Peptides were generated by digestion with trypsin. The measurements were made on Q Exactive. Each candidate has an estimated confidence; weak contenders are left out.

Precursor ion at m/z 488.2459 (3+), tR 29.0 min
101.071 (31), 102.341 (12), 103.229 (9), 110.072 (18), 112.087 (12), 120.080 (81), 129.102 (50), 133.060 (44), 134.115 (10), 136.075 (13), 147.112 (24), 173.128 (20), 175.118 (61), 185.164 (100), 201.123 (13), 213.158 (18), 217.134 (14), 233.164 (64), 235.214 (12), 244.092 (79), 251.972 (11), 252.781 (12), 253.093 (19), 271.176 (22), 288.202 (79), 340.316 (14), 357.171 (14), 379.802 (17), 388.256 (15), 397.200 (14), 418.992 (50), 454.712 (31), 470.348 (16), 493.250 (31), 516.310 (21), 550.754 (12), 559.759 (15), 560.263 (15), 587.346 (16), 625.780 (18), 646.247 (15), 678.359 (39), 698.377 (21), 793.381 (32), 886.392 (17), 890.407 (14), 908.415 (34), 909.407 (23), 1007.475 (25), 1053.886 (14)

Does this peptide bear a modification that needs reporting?
Negative.

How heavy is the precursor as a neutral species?
(m/z − 1.00728) × 3 = 1461.716 Da.

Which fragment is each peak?
185.164 [a2], 120.080 [Imm-F], 175.118 [y1], 678.359 [y6], 908.415 [y8], 793.381 [y7], 454.712 [y8^2], 101.071 [Imm-Q], 493.250 [y4], 1007.475 [y9], 625.780 [y11^2], 213.158 [b2], 560.263 [y10-17^2 13C], 559.759 [y10-17^2], 397.200 [y7^2], 890.407 [y8-18], 357.171 [IDQ internal], 112.087 [Imm-R-17]

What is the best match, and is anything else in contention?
{"VIDQVDDGKGNFR": 0.99}

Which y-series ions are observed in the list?
y1, y4, y6, y7, y8, y9 and y11.